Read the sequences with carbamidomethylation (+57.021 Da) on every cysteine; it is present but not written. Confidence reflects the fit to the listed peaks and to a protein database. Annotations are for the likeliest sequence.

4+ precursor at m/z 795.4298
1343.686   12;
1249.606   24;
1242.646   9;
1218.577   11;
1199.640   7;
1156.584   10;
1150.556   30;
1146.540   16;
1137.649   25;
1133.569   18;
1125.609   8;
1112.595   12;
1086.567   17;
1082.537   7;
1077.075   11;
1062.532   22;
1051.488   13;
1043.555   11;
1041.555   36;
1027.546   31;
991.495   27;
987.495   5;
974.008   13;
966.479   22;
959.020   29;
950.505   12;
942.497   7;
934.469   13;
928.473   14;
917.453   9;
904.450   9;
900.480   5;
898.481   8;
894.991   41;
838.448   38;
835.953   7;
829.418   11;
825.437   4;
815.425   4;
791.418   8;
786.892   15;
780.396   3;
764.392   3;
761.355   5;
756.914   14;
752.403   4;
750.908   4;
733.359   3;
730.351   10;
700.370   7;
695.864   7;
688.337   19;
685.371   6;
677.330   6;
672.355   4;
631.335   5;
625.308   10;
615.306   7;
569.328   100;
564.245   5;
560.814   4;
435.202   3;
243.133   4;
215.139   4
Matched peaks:
y10+: 1137.649
y10++: 569.328
y12++ +FD: 700.370
y13++ +I: 756.914
y14++ +Y: 838.448
y15++ +L: 894.991
y16++ +Q: 959.020
y17++ +H: 1027.546
y17+++: 685.371
y18++ +V: 1077.075
y19++ +A: 1112.595
b2+ +EL: 243.133
b10+: 1125.609
b12++ +HQ: 695.864
b13++ +L: 752.403
y10-NH3++: 560.814
y16-NH3++: 950.505
b14-NH3++: 825.437
a2+: 215.139
Possible sequences:
#1 ELLEDKNLAVHQLYIFDPQTQLAARPR: 90%
Mods: none; Molecular formula: C143H228N40O42; Theoretical neutral mass: 3177.6935 Da; Bonds covered: 10 of 26; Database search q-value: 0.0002; Precursor neutral mass: 3177.690 Da; Order not shown by the fragments: E1-L2, L3-L8, F16-D17, P18-R27

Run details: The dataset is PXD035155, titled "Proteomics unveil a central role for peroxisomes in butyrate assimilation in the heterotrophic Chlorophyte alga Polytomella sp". The material is from Polytomella sp. SAG 198.80. Experimental condition: strain: SAG 198.80; material: cells; medium: HBP medium with butyrate (1 gC/L); time: exponential growth phase. Protein digestion was performed with trypsin. Recorded on Q Exactive HF.